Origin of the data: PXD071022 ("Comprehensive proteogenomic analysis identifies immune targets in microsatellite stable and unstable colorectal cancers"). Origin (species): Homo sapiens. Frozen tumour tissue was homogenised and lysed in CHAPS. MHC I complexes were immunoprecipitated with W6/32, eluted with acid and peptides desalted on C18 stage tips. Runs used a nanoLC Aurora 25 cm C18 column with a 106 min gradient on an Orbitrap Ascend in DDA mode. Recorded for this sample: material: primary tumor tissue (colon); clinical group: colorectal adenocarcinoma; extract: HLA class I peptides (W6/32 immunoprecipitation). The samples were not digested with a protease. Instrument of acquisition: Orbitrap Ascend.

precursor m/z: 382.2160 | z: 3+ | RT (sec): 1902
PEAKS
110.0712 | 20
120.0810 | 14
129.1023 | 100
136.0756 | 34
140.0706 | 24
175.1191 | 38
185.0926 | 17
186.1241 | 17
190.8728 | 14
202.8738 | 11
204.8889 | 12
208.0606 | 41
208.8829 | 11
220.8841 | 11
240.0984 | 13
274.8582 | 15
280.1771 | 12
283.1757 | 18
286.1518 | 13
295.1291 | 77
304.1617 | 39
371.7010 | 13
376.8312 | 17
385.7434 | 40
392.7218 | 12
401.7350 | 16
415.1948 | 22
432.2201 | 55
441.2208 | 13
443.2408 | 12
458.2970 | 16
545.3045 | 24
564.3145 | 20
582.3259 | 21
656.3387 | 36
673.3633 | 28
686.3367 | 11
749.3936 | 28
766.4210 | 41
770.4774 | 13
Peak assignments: 175.1191: y1 +R, 304.1617: y2 +E, 432.2201: y3 +Q, 545.3045: y4 +L, 673.3633: y5 +Q, 286.1518: y2-H2O, 415.1948: y3-NH3, 656.3387: y5-NH3, 392.7218: y6-NH3 2+, 582.3259: b5-H2O
Ranked matches: {"ETIKQLQER": "firm, 99%"}
Modified residues: none; Elemental formula: C48H85N15O17; Monoisotopic mass: 1143.6248 Da; Precursor neutral mass: 1143.626 Da